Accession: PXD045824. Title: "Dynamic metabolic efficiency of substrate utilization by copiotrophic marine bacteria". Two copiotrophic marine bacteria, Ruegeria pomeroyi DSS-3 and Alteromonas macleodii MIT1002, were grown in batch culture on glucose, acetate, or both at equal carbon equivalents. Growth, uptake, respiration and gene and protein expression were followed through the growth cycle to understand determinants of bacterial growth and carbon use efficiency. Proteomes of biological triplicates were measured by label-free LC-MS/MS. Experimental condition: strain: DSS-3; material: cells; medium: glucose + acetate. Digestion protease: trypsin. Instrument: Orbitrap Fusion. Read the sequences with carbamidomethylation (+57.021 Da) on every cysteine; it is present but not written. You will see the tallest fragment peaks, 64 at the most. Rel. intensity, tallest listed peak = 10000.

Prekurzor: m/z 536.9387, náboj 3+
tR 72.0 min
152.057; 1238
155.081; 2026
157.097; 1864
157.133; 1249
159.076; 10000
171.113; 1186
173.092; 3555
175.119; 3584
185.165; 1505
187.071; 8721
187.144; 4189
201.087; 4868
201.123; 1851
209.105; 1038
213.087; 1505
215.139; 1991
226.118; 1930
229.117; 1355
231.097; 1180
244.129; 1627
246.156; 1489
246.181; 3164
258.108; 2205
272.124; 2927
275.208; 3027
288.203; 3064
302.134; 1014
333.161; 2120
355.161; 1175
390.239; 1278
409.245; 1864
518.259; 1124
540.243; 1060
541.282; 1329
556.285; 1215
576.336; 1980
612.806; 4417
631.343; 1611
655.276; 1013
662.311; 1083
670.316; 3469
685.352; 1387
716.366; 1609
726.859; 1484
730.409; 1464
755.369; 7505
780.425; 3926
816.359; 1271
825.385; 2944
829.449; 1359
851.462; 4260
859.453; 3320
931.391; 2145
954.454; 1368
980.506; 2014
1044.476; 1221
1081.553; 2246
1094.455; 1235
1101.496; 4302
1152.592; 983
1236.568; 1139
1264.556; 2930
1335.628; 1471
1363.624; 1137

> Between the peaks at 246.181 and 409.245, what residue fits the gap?
The peaks are 163.064 apart, matching tyrosine (Y) with residue mass 163.063.

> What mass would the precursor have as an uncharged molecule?
From (m/z − 1.00728) × 3 we get 1607.794 Da.

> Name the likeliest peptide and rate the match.
VGIDNRPGDFEYVK
Confidence in the match: very high, 99%
Alternative assignments: none in contention

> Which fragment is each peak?
246.181 y2 | 409.245 y3 | 685.352 y5 | 954.454 y8 | 612.806 y10++ | 670.316 y11++ | 726.859 y12++ | 755.369 y13++ | 157.097 b2 | 1363.624 b12 | 1335.628 a12
Probable co-eluting peptide: DAAEAATEAGFSVDKK, charge 3, m/z 537.26; its peaks: 187.071 b2 | 258.108 b3 | 275.208 y2 | 576.336 y5 | 780.425 y7 | 851.462 y8 | 980.506 y9 | 1081.553 y10 | 1152.592 y11